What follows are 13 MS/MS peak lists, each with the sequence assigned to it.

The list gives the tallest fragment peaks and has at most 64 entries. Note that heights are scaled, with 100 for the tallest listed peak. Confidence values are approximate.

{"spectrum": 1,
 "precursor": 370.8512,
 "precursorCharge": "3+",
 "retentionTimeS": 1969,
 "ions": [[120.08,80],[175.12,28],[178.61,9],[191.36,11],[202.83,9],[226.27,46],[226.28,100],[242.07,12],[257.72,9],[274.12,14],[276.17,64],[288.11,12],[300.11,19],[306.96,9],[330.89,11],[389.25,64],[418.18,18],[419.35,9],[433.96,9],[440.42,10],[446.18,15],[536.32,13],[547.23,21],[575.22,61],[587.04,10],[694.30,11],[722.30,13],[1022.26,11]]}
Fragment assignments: 120.08: immonium F | 175.12: y(1) | 276.17: y(2) | 288.11: b(4)^2 | 300.11: b(2)-NH3 | 389.25: y(3) | 418.18: b(6)^2 | 446.18: b(3) | 536.32: y(4) | 547.23: a(4) | 575.22: b(4) | 694.30: a(5) | 722.30: b(5)
Candidate sequences:
1. C[+57.0215]REEFLTR (firm)
Precursor mass error: +2.7 ppm; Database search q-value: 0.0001; Protein match: Ribosomal protein L21 (CHLRE_06g278135v5, A0A2K3DNY1); Location: 101-108; Species: Chlamydomonas reinhardtii; Stretches of unproven order: C1-E3

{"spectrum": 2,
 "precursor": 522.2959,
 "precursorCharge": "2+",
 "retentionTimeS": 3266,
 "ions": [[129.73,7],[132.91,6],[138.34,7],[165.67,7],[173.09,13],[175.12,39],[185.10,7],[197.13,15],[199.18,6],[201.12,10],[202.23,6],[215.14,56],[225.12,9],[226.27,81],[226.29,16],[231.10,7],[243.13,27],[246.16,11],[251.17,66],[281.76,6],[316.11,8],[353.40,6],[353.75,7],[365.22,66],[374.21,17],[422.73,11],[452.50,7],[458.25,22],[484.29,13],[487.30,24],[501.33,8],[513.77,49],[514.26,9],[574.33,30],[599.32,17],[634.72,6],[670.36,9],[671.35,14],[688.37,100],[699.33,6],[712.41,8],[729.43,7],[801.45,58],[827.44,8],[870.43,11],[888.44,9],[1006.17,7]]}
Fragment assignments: 175.12: y(1) | 201.12: internal SL | 215.14: a(2) | 225.12: b(2)-H2O | 243.13: b(2) | 246.16: y(2) | 374.21: y(3) | 487.30: y(4) | 574.33: y(5) | 670.36: y(6)-H2O | 671.35: y(6)-NH3 | 688.37: y(6) | 801.45: y(7)
Candidate sequences:
1. ELINSLQAR (firm)
Precursor mass error: +0.1 ppm; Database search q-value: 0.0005; Protein match: Glycerol-3-phosphate dehydrogenase [NAD(+)] (CHLRE_10g421700v5, A0A2K3D977); Location: 179-187; Species: Chlamydomonas reinhardtii; Stretches of unproven order: E1-L2

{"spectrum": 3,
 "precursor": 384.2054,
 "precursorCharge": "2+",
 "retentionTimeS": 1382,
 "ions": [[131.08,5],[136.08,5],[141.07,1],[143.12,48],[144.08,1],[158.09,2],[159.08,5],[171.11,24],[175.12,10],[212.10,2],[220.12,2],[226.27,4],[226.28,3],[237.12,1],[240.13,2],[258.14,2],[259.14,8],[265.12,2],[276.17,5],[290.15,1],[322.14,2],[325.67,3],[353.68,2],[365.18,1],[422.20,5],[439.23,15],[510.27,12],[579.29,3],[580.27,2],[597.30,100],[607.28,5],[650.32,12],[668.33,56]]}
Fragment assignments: 131.08: internal AS-CO | 136.08: immonium Y | 141.07: internal AS-H2O | 143.12: a(2) | 158.09: y(1)-NH3 | 159.08: internal AS | 171.11: b(2) | 175.12: y(1) | 237.12: internal YT-CO | 240.13: b(3)-H2O | 258.14: b(3) | 259.14: y(2)-NH3 | 265.12: internal YT | 276.17: y(2) | 290.15: y(5)-H2O^2 | 322.14: internal SAY | 325.67: y(6)-H2O^2 | 422.20: y(3)-NH3 | 439.23: y(3) | 510.27: y(4) | 579.29: y(5)-H2O | 580.27: y(5)-NH3 | 597.30: y(5) | 650.32: y(6)-H2O | 668.33: y(6)
Candidate sequences:
1. VASAYTR (firm)
Precursor mass error: -1.4 ppm; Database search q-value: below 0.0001; Protein match: 5-methyltetrahydropteroyltriglutamate--homocysteine S-methyltransferase (CHLRE_03g180750v5, A8JH37); Location: 558-564; Species: Chlamydomonas reinhardtii; Stretches of unproven order: none

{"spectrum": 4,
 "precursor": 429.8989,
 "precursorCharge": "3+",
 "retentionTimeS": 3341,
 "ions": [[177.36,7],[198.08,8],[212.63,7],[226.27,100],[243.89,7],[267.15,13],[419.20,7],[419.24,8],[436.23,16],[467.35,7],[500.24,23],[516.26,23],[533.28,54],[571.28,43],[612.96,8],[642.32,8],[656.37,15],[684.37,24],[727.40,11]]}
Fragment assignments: 267.15: y(4)^2 | 500.24: b(5) | 571.28: b(6) | 684.37: b(7)
Candidate sequences:
1. GALEEALAEKEK (good)
Precursor mass error: +2.4 ppm; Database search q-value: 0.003; Protein match: Uncharacterized protein (CHLRE_04g224250v5, A0A2K3DUG8); Location: 546-557; Species: Chlamydomonas reinhardtii; Stretches of unproven order: G1-E5, E9-K12

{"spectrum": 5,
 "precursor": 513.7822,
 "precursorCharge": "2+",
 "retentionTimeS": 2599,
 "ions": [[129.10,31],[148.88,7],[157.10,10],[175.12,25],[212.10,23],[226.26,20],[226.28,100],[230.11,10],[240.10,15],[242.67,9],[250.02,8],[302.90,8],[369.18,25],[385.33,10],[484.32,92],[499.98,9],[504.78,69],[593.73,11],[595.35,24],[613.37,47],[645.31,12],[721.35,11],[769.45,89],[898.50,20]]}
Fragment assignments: 129.10: internal GV-CO | 157.10: internal GV | 175.12: y(1) | 230.11: a(2) | 240.10: b(2)-H2O | 242.67: y(4)^2 | 484.32: y(4) | 504.78: precursor-H2O^2 | 595.35: y(5)-H2O | 613.37: y(5) | 721.35: b(7)-H2O | 769.45: y(7) | 898.50: y(8)
Candidate sequences:
1. QEGVEPVLR (firm)
Precursor mass error: -0.7 ppm; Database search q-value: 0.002; Protein match: Uncharacterized protein (CHLRE_12g511400v5, A0A2K3D2J1); Location: 282-290; Species: Chlamydomonas reinhardtii; Stretches of unproven order: G3-V4, P6-L8

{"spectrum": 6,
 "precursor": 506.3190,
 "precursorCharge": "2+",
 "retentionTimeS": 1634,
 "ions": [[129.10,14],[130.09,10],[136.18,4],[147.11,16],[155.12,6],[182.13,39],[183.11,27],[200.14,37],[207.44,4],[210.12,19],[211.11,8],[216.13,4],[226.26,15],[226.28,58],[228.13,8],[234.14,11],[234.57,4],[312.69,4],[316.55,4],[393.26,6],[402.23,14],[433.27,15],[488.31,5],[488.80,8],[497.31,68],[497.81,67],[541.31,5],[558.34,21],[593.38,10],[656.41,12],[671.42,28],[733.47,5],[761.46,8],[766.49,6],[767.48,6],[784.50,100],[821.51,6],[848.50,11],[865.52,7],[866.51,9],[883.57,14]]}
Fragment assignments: 129.10: y(1)-H2O | 130.09: y(1)-NH3 | 147.11: y(1) | 200.14: a(2) | 210.12: b(2)-H2O | 211.11: b(2)-NH3 | 216.13: y(2)-H2O | 228.13: b(2) | 234.14: y(2) | 402.23: y(4) | 433.27: b(8)^2 | 497.31: precursor-H2O^2 | 497.81: precursor-NH3^2 | 541.31: y(5)-NH3 | 558.34: y(5) | 593.38: b(5)-NH3 | 671.42: y(6) | 761.46: b(7)-NH3 | 766.49: y(7)-H2O | 767.48: y(7)-NH3 | 784.50: y(7) | 848.50: b(8)-NH3 | 865.52: b(8) | 883.57: y(8)
Candidate sequences:
1. QVLLRPASK (firm)
Precursor mass error: -0.2 ppm; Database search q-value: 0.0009; Protein match: Uncharacterized protein (CHLRE_05g234637v5, A8JE07); Location: 24-32; Species: Chlamydomonas reinhardtii; Stretches of unproven order: P6-A7

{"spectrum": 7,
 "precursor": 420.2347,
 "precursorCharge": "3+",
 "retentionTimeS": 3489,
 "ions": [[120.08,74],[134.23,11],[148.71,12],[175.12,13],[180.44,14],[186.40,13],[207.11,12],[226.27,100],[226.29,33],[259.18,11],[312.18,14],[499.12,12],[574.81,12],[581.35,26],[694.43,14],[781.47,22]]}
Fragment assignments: 120.08: immonium F | 175.12: y(1) | 207.11: a(2) | 312.18: y(2) | 581.35: y(5) | 694.43: y(6) | 781.47: y(7)
Candidate sequences:
1. FSATASLGVIHR (good)
Precursor mass error: -0.6 ppm; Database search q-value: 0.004; Protein match: 26S proteasome non-ATPase regulatory subunit 1 homolog (CHLRE_17g727950v5, A0A2K3CQS9); Location: 412-423; Species: Chlamydomonas reinhardtii; Stretches of unproven order: F1-A5, G8-I10

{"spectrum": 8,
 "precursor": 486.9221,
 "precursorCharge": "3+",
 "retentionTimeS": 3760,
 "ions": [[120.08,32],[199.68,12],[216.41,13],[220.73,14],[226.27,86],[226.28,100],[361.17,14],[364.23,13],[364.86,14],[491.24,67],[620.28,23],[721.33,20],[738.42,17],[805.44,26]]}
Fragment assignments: 120.08: immonium F | 361.17: y(6)^2 | 364.23: b(3) | 491.24: y(4) | 620.28: y(5) | 721.33: y(6) | 738.42: b(7)
Candidate sequences:
1. ILHGLGFTEGMQR (good)
Precursor mass error: -0.3 ppm; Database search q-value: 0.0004; Protein match: ABC transporter domain-containing protein (CHLRE_01g034950v5, A0A2K3E754); Location: 321-333; Species: Chlamydomonas reinhardtii; Stretches of unproven order: I1-H3, G4-F7, G10-R13

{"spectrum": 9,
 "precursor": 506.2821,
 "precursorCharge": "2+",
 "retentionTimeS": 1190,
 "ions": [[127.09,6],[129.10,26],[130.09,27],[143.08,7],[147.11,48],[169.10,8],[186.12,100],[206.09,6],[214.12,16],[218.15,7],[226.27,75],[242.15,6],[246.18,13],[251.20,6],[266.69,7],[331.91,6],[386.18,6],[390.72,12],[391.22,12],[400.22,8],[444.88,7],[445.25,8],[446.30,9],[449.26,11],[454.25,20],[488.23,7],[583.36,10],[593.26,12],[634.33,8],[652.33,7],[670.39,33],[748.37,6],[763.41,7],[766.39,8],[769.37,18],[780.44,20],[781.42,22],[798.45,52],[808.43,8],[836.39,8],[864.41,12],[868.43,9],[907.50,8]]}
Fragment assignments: 129.10: y(1)-H2O | 130.09: y(1)-NH3 | 147.11: y(1) | 186.12: a(2) | 214.12: b(2) | 246.18: y(2) | 390.72: y(7)-H2O^2 | 391.22: y(7)-NH3^2 | 446.30: y(4) | 449.26: y(8)^2 | 583.36: y(5) | 670.39: y(6) | 748.37: b(7)-H2O | 766.39: b(7) | 780.44: y(7)-H2O | 781.42: y(7)-NH3 | 798.45: y(7)
Candidate sequences:
1. NVQSHTVVK (firm)
Precursor mass error: -1.2 ppm; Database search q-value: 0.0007; Protein match: glutamate synthase (ferredoxin) (CHLRE_12g514050v5, A0A2K3D3L7); Location: 114-122; Species: Chlamydomonas reinhardtii; Stretches of unproven order: T6-V7

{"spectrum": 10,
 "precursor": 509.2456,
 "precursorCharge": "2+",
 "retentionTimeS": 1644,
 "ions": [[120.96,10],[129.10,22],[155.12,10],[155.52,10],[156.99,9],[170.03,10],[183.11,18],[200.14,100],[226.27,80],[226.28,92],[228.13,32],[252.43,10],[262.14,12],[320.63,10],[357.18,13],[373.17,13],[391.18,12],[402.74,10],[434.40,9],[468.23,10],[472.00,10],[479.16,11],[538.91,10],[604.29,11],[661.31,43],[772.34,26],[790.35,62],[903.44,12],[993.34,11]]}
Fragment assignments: 129.10: y(1)-H2O | 200.14: a(2) | 228.13: b(2) | 262.14: y(2) | 357.18: b(3) | 373.17: y(3)-H2O | 391.18: y(3) | 604.29: y(6) | 661.31: y(7) | 772.34: y(8)-H2O | 790.35: y(8) | 903.44: y(9)
Candidate sequences:
1. NLEGGGVEDK (firm)
Precursor mass error: -0.8 ppm; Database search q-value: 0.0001; Protein match: Uncharacterized protein (CHLRE_16g657550v5, A0A2K3CTA4); Location: 229-238; Species: Chlamydomonas reinhardtii; Stretches of unproven order: G5-V7, D9-K10

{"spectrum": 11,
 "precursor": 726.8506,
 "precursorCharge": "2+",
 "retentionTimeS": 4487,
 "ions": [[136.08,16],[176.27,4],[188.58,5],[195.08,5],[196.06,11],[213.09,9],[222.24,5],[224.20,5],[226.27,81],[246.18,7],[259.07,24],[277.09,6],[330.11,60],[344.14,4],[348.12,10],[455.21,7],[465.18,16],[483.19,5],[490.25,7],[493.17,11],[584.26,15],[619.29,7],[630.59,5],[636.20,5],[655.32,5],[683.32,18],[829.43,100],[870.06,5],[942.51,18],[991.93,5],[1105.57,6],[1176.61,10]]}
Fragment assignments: 136.08: immonium Y | 213.09: b(2)-CH4SO | 246.18: y(2) | 259.07: b(2)-H2O | 277.09: b(2) | 330.11: b(3)-H2O | 348.12: b(3) | 455.21: internal PLED | 490.25: y(4) | 493.17: b(4)-H2O | 584.26: internal PLEDE | 619.29: y(5) | 683.32: internal PLEDEV | 829.43: y(7) | 942.51: y(8) | 1105.57: y(9) | 1176.61: y(10)
Candidate sequences:
1. EM[+15.9949]AYIPLEDEVK (firm)
Precursor mass error: +0.9 ppm; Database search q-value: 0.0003; Protein match: ADP,ATP carrier protein (CHLRE_08g358526v5, A8JID6); Location: 480-491; Species: Chlamydomonas reinhardtii; Stretches of unproven order: E1-M2, P6-L7, D9-E10, V11-K12

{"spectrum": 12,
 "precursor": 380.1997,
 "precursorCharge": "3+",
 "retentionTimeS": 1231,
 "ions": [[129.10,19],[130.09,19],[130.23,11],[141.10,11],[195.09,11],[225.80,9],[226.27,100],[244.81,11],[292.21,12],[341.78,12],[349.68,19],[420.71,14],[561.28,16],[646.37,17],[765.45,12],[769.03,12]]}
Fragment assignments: 129.10: y(1)-H2O | 130.09: y(1)-NH3 | 349.68: y(6)^2 | 420.71: y(8)^2 | 561.28: y(5)
Candidate sequences:
1. AQVAAHGEEVK (good)
Precursor mass error: -0.5 ppm; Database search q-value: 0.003; Protein match: asparagine--tRNA ligase (CHLRE_03g193800v5, A0A2K3DYJ4); Location: 161-171; Species: Chlamydomonas reinhardtii; Stretches of unproven order: A1-V3, G7-K11

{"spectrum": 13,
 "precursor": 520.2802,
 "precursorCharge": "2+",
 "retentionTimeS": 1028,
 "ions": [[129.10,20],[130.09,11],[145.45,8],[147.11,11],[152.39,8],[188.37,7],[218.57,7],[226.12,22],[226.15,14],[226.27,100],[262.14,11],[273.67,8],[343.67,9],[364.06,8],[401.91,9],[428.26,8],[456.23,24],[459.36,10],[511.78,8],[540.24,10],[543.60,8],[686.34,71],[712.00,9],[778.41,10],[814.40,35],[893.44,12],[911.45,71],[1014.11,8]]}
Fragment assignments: 129.10: y(1)-H2O | 130.09: y(1)-NH3 | 147.11: y(1) | 226.12: internal PGA | 226.15: b(2) | 262.14: y(2) | 343.67: y(8)^2 | 456.23: y(11)^2 | 686.34: y(8) | 778.41: b(10) | 814.40: y(10) | 893.44: b(11) | 911.45: y(11)
Candidate sequences:
1. KPGAPAAGGADK (good)
Precursor mass error: +0.0 ppm; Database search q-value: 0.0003; Protein match: glutamate--tRNA ligase (CHLRE_11g467547v5, A8JF35); Location: 174-185; Species: Chlamydomonas reinhardtii; Stretches of unproven order: G3-A4, P5-A10

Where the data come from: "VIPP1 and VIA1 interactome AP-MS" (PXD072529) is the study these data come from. Organisms in this study: Synechocystis sp. PCC 6803 and Chlamydomonas reinhardtii. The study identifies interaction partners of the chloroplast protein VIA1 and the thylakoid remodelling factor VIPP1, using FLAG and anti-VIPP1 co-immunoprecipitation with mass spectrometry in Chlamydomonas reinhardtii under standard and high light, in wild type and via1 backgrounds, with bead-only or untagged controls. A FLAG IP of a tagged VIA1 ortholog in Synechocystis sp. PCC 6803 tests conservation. Digestion protease: trypsin. Fragmentation used: HCD.